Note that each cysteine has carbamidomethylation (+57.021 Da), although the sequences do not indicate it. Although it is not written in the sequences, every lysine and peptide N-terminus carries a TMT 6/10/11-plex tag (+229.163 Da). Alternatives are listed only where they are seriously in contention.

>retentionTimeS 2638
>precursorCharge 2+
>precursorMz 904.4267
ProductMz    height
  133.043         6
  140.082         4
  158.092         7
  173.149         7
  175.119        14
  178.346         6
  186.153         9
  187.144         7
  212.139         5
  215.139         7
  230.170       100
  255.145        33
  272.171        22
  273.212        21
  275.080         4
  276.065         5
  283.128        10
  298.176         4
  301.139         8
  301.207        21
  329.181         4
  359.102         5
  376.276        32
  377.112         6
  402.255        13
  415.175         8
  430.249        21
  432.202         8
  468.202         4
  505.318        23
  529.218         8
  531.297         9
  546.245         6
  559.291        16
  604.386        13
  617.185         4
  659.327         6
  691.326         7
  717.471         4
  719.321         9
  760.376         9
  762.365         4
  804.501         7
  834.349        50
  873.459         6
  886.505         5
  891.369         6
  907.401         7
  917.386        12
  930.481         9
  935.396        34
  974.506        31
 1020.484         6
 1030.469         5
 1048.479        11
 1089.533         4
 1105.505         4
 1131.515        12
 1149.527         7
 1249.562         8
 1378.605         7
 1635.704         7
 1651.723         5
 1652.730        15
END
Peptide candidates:
- AEECDTITLNCPR (prob. 99%)
Formula: C70[13C]4H123N20[15N]O27S2
Precursor error: -3.0 ppm
Matched intensity: 75%
Bond coverage: 12 of 12
Taxon: Homo sapiens
Peak assignments:
immonium C(cam) 133.04
y1-NH3 158.09
y1 175.12
TI-CO internal 187.14
TI internal 215.14
cleaved tag 230.17
y2-NH3 255.15
y2 272.17
a1 273.21
NC internal 275.08
CD internal 276.07
b1 301.21
TLN internal 329.18
CDT-H2O internal 359.10
CDT internal 377.11
a2 402.26
y3-NH3 415.18
b2 430.25
y3 432.20
y4-NH3 529.22
a3 531.30
y4 546.25
b3 559.29
y5 659.33
a4 691.33
b4 719.32
y6 760.38
b5 834.35
y7 873.46
a6 907.40
b6-H2O 917.39
b6 935.40
y8 974.51
a7 1020.48
b7-H2O 1030.47
b7 1048.48
y9 1089.53
b8-H2O 1131.52
b8 1149.53
y10 1249.56
y11 1378.61

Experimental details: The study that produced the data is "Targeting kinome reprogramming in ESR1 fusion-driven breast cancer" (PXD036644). Organisms in this study: Homo sapiens and Mus musculus. The study profiles proteome, phosphoproteome and enriched kinome of estrogen receptor-positive breast cancer patient-derived xenograft tumors, including ESR1 fusion-driven models, to find kinase reprogramming that could be targeted. Tumors were compared in multiplexed TMT experiments with deep fractionation and by targeted kinobead assays. Experimental condition: material: patient-derived xenograft tumor; clinical group: ER-positive breast cancer; fraction: 05. Digestion protease: trypsin. Instrument: LTQ Orbitrap (fragmentation by HCD).